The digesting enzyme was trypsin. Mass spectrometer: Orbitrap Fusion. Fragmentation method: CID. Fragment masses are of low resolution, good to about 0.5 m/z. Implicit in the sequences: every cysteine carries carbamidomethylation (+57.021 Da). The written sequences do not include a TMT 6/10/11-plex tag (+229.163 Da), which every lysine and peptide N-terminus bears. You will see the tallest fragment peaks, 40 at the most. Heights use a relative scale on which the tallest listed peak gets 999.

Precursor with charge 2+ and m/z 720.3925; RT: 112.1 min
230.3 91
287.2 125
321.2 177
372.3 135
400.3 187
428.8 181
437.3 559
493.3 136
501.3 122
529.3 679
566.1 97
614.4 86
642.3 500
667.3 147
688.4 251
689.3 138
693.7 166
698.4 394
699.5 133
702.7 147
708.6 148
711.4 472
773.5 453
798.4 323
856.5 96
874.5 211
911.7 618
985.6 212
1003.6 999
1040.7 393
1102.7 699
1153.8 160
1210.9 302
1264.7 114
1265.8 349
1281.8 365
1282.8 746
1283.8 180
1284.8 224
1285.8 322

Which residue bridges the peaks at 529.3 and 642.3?
For a gap of 113.0, the match is leucine or isoleucine (L/I), with residue mass 113.1.

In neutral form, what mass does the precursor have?
1438.770 Da, from (m/z − 1.00728) × 2.

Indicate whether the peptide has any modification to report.
Nope.

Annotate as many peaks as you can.
b1 = 287.2, y2-NH3 = 321.2, a2 = 372.3, b2 = 400.3, y3 = 437.3, a3 = 501.3, b3 = 529.3, y4 = 566.1, a4 = 614.4, b4 = 642.3, y5 = 667.3, prec-H2O 2+ = 711.4, b5 = 773.5, y6 = 798.4, b6-H2O = 856.5, b6 = 874.5, y7 = 911.7, b7-H2O = 985.6, b7 = 1003.6, y8 = 1040.7, b8 = 1102.7, y9 = 1153.8, b9 = 1265.8

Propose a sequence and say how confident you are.
GLEIMTEVYR
Confidence in the match: 99%